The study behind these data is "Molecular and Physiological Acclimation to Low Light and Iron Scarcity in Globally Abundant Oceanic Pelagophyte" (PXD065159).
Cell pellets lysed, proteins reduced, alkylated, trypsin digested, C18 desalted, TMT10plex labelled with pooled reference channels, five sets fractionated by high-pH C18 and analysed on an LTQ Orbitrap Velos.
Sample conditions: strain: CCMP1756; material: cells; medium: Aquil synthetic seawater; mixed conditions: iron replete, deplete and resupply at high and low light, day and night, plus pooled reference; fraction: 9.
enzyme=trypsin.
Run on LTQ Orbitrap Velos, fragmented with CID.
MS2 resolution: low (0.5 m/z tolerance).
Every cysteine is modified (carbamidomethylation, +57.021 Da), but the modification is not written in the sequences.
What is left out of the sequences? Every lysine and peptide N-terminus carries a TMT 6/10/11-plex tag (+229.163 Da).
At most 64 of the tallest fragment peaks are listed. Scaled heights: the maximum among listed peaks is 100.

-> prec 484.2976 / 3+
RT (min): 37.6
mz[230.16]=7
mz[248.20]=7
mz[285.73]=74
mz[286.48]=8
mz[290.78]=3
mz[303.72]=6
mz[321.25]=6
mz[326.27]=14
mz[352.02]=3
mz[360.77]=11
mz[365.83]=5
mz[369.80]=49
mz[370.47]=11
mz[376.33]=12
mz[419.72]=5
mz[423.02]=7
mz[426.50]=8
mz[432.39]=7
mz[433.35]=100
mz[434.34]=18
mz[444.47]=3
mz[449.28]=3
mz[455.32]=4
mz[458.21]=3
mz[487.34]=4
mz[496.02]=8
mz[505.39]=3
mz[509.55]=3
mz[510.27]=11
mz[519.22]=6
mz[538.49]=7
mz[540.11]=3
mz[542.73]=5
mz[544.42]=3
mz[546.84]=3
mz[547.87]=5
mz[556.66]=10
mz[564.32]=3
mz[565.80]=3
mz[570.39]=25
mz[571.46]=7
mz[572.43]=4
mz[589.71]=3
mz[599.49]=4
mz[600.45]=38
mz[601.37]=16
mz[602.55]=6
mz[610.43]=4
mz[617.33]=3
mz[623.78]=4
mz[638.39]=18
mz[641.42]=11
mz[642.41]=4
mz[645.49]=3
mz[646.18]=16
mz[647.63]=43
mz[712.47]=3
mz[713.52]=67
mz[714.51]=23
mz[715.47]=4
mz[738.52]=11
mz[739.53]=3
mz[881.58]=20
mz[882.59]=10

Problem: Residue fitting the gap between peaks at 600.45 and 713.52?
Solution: The interval measures 113.07 and matches leucine or isoleucine (L/I), residue mass 113.08.

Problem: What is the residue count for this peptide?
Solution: 10 residues.

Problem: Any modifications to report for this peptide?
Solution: No reportable modification.

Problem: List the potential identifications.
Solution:
#1 EAGLLPAHGK - high

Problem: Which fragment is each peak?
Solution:
433.35: y2
285.73: y3++
713.52: b5
369.80: y5++
600.45: b4
570.39: y3
714.51: b5 M+1
881.58: b7
434.34: y2 M+1
601.37: b4 M+1
376.33: y1
738.52: y5
641.42: y4
510.27: b8++
882.59: b7 M+1
426.50: y6++
571.46: y3 M+1
642.41: y4 M+1
487.34: b3
739.53: y5 M+1
546.84: y9++

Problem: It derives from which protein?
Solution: UDP-galactopyranose mutase C-terminal domain-containing protein (PECAL_1P22570, A0A8J2WXR1), residues 301 to 310.

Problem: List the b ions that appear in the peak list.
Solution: b3, b4, b5, b7 and b8.

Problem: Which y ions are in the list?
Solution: y1, y2, y3, y4, y5, y6 and y9.

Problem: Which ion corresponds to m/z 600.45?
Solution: For m/z 600.45, the assignment is b4: the first 4 residues (EAGL), charge 1+.